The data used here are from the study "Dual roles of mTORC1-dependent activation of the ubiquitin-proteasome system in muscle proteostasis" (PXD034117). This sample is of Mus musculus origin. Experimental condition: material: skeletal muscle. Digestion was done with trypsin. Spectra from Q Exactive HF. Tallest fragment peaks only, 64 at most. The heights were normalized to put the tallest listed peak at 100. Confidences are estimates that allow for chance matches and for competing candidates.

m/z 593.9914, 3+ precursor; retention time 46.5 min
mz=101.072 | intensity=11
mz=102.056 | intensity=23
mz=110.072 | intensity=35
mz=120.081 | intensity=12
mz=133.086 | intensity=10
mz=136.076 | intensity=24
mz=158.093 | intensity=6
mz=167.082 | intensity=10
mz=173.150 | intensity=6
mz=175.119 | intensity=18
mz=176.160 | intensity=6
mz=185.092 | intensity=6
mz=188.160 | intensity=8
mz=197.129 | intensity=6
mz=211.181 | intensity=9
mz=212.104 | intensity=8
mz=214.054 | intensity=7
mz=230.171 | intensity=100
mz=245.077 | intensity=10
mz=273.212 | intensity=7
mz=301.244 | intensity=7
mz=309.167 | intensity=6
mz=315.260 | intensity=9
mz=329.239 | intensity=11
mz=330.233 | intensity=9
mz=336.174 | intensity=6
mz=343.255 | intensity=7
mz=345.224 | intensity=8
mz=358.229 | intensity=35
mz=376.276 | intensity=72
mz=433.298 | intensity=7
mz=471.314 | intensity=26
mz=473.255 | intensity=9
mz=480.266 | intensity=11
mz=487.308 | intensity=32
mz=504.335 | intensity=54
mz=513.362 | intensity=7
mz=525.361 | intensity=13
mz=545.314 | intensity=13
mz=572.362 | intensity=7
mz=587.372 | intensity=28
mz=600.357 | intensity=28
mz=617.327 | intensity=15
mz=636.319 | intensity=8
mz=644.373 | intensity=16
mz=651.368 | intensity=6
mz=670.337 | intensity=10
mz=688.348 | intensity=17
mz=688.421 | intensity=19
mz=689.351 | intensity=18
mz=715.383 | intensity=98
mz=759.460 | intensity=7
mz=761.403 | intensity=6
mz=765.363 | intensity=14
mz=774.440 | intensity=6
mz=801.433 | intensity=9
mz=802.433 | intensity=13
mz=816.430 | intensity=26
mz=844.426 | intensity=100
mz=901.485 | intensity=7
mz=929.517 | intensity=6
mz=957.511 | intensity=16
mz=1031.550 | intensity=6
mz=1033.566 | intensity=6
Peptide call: [TMT6plex]-QLEDELATM[Oxidation]QK[TMT6plex]
Match confidence: secure, 99%
Other contenders: none
PTMs: a TMT 6/10/11-plex tag on the N-terminus, oxidation on M9 and a TMT 6/10/11-plex tag on K11 | Molecular formula: C70[13C]8H132N16[15N]2O26S | Calculated mass: 1778.9490 Da | Error: +1.9 ppm | Share of listed intensity explained: 62% | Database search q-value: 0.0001 | Source protein: Tropomyosin alpha-3 chain (Tpm3, P21107) | Neutral mass: 1778.952 Da
Fragment matches:
101.07 imm(Q)
102.06 imm(E)
230.17 tag ion
245.08 ED internal
330.23 a1
358.23 b1
376.28 y1
471.31 b2
487.31 y2-NH3
504.34 y2
572.36 a3
587.37 y3-CH4SO
600.36 b3
651.37 y3
688.42 y4-CH4SO
715.38 b4
759.46 y5-CH4SO
816.43 a5
844.43 b5
929.52 a6
957.51 b6